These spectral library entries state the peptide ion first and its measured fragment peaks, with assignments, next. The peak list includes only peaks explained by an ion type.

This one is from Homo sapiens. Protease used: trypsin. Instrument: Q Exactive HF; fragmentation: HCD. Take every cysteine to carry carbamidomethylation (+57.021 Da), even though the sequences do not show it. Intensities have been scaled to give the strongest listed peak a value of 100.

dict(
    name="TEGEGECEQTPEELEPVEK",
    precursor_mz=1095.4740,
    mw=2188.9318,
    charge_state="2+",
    mass=np.array([472.28, 1069.54, 231.10, 276.16, 1170.59, 187.07, 326.17, 598.27, 601.32, 418.14, 290.08, 258.15, 197.13, 244.09, 203.10, 288.12, 583.31, 843.45, 147.11, 169.13, 714.40, 469.23, 227.10, 1428.69, 454.26, 270.11, 585.22, 133.04, 1281.62, 456.17, 356.14, 1427.70, 874.29, 399.15, 1121.41, 347.10, 213.09]),
    abundance=np.array([100, 55, 20, 17, 17, 16, 16, 13, 12, 12, 11, 11, 10, 9, 9, 9, 9, 8, 5, 5, 4, 4, 4, 4, 4, 4, 4, 3, 3, 3, 3, 3, 3, 3, 3, 3, 3]),
    label=["y(4)", "y(9)", "b(2)", "y(2)", "y(10)", "internal EG", "internal EPV", "internal PEELE", "y(5)", "internal CEQ", "internal EC", "y(2)-H2O", "internal PV", "internal GEG", "a(2)", "b(3)", "y(5)-H2O", "y(7)", "y(1)", "internal PV-CO", "y(6)", "internal PEEL", "internal PE", "y(12) iso1", "y(4)-H2O", "b(3)-H2O", "b(6)-H2O", "C(cam) immonium", "y(11)-NH3", "b(5)-H2O", "internal PEE", "y(12)", "b(8)-H2O", "b(4)-H2O", "b(10)", "internal GEC", "b(2)-H2O"]
)
Probability: 0.99

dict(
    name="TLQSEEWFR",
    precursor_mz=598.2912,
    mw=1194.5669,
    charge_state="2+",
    mass=np.array([187.14, 853.39, 981.44, 101.07, 175.12, 508.27, 964.42, 215.14, 482.22, 322.19, 637.31, 963.43, 766.35, 159.09, 120.08, 102.06, 305.16, 242.15, 346.12, 198.09, 158.09, 491.24, 217.08, 259.09, 199.07, 216.10, 241.08, 748.34, 619.30, 328.11]),
    abundance=np.array([100, 36, 31, 30, 20, 16, 16, 14, 12, 12, 12, 10, 8, 8, 8, 5, 4, 4, 4, 3, 3, 3, 2, 2, 2, 1, 1, 1, 1, 1]),
    label=["a(2)", "y(6)", "y(7)", "Q immonium", "y(1)", "y(3)", "y(7)-NH3", "b(2)", "y(7)-H2O++", "y(2)", "y(4)", "y(7)-H2O", "y(5)", "W immonium", "F immonium", "E immonium", "y(2)-NH3", "internal LQ", "internal SEE", "internal QS-H2O", "y(1)-NH3", "y(3)-NH3", "internal SE", "internal EE", "internal SE-H2O", "internal QS", "internal EE-H2O", "y(5)-H2O", "y(4)-H2O", "internal SEE-H2O"]
)
Probability: 0.99

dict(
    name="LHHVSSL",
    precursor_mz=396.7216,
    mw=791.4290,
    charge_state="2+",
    mass=np.array([388.21, 132.10, 219.13, 237.14, 110.07, 251.15, 278.65, 275.13, 209.14, 287.66, 370.20]),
    abundance=np.array([100, 86, 54, 53, 52, 50, 26, 24, 22, 15, 14]),
    label=["b(3)", "y(1)", "y(2)", "internal HV", "H immonium", "b(2)", "b(5)-H2O++", "internal HH", "internal HV-CO", "b(5)++", "b(3)-H2O"]
)
Probability: 0.90

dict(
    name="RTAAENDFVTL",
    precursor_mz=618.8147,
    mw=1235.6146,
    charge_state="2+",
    mass=np.array([758.34, 120.08, 233.15, 905.41, 976.49, 1004.48, 201.12, 215.14, 132.10, 102.06, 529.27, 183.11, 173.13, 400.23, 643.31, 201.09, 890.42, 741.32]),
    abundance=np.array([100, 90, 78, 60, 44, 27, 25, 20, 18, 12, 10, 5, 5, 5, 4, 4, 4, 4]),
    label=["b(7)", "F immonium", "y(2)", "b(8)", "a(9)", "b(9)", "internal VT", "y(2)-H2O", "y(1)", "E immonium", "b(5)", "internal VT-H2O", "internal VT-CO", "b(4)", "b(6)", "internal AE", "y(8)-H2O", "b(7)-NH3"]
)
Probability: 0.99